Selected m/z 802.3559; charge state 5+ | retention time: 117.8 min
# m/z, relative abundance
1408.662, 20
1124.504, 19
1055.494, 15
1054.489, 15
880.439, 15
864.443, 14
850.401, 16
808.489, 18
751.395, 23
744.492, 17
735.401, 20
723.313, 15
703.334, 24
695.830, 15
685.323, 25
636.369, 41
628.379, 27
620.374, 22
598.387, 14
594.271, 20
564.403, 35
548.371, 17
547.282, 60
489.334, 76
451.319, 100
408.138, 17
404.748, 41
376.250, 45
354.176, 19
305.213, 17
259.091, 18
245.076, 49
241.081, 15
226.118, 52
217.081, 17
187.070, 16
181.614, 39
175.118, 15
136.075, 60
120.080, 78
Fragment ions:
y1	175.118
y5	547.282
b1	376.250
b2	489.334
b3	636.369
b4	751.395
b5	880.439
b7	1124.504
y7-98	703.334
y8-98	850.401
y10-98	1054.489
internal DA	187.070
internal DE-28	217.081
internal PQ	226.118
internal EE-18	241.081
internal DE	245.076
internal EE	259.091
internal PQQ	354.176
internal DEY	408.138
Imm-F	120.080
Imm-Y	136.075
intact tag	305.213
y10-98 iso1	1055.494
Candidate: [TMTpro]-ALM[Oxidation]DEEDMDDVVDADEYLIPQQGFFSS[Phospho]PSTSR
Match probability: 70%
Next best: [TMTpro]-ALM[Oxidation]DEEDMDDVVDADEYLIPQQGFFS[Phospho]SPSTSR - 20%
Same sequence; the site is what is uncertain.
Taxon: Homo sapiens | Precursor neutral mass: 4006.743 Da

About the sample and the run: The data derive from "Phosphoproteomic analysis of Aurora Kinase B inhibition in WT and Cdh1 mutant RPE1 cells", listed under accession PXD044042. The biological source of the sample is Homo sapiens. Recorded for this sample: strain: RPE1; material: cells; tmt mix: wild type and Cdh1 mutant, barasertib and untreated. The protease used was trypsin. The peptide ions were fragmented by HCD; the mass spectrometer was Orbitrap Eclipse.